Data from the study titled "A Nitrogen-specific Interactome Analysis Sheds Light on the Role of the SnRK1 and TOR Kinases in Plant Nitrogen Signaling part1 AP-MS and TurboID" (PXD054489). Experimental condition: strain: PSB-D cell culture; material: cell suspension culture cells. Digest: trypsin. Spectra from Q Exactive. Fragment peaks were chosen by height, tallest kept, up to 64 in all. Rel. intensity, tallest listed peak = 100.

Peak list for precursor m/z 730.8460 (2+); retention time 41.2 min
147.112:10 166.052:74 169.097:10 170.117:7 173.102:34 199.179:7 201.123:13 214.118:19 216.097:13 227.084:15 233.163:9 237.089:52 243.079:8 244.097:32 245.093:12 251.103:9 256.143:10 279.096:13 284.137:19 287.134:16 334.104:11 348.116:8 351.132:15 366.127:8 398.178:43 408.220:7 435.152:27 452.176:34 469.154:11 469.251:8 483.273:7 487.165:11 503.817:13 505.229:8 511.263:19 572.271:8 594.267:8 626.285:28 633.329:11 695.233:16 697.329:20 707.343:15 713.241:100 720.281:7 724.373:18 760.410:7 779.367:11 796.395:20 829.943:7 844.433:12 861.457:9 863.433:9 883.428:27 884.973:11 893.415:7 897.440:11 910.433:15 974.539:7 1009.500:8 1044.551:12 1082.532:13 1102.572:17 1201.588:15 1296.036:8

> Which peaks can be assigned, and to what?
[(166.052, "y1 +M[+15.9949]"), (237.089, "y2 +A"), (351.132, "y3 +N"), (452.176, "y4 +T"), (214.118, "b2 +VN"), (724.373, "b6"), (910.433, "b8 +DA"), (1009.500, "b9 +V"), (287.134, "y3-64"), (334.104, "y3-17"), (435.152, "y4-17"), (720.281, "y7-17"), (594.267, "b5-17"), (707.343, "b6-17"), (893.415, "b8-17"), (398.178, "int(NPW)"), (511.263, "int(PWNI)"), (626.285, "int(PWNID)"), (697.329, "int(PWNIDA)")]

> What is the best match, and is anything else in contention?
{"VNPWNIDAVTNAM[+15.9949]": "secure"}

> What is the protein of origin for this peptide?
Probable alpha,alpha-trehalose-phosphate synthase [UDP-forming] 11 (TPS11, Q9ZV48), residues 486 to 498 (not unique: other genes encoding it, 3).

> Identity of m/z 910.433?
m/z 910.433 is assigned as b8, that is, the first 8 residues (VNPWNIDA), charge 1+.

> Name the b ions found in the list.
b2, b6, b8 and b9.